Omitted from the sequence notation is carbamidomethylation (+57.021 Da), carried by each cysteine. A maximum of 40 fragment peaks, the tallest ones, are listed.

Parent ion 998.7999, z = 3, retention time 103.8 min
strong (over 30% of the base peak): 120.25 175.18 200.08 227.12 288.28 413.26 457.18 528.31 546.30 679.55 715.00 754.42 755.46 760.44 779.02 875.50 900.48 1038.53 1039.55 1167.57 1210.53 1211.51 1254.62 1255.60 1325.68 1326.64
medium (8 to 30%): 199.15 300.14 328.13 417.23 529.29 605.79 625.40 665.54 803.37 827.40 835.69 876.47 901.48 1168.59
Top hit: ERELPEPDDEFAQLASEYDTIEELR (0.99)
Molecular formula: C129H196N32O50; Calculated mass: 2993.3778 Da; Bonds covered: 17 of 24; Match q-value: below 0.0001; Protein: Trigger factor (tig, A0R199); Position in protein: 239-263; Observed mass: 2993.378 Da
Peak identities: 120.25: Imm-F, 175.18: y1, 199.15: b3-18^2, 288.28: y2, 417.23: y3, 528.31: b4, 546.30: y4, 605.79: b10^2, 625.40: b5, 679.55: b11^2, 715.00: b12^2, 754.42: b6, 755.46: b6+i, 760.44: y6, 779.02: b13^2, 835.69: b14^2, 875.50: y7, 876.47: y7+i, 1038.53: y8, 1039.55: y8+i, 1167.57: y9, 1210.53: b10, 1211.51: b10+i, 1254.62: y10, 1255.60: y10+i, 1325.68: y11, 1326.64: y11+i

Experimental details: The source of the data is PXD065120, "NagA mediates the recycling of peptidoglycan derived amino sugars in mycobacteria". This sample is of Mycolicibacterium smegmatis origin. Conditions of this sample: material: whole cells; medium: Middlebrook 7H9; time: mid-exponential phase (OD600 0.8); genotype: nagA deletion mutant. Proteolysis: trypsin. Instrument used: Orbitrap Fusion. Expect fragment mass errors of up to 0.5 m/z.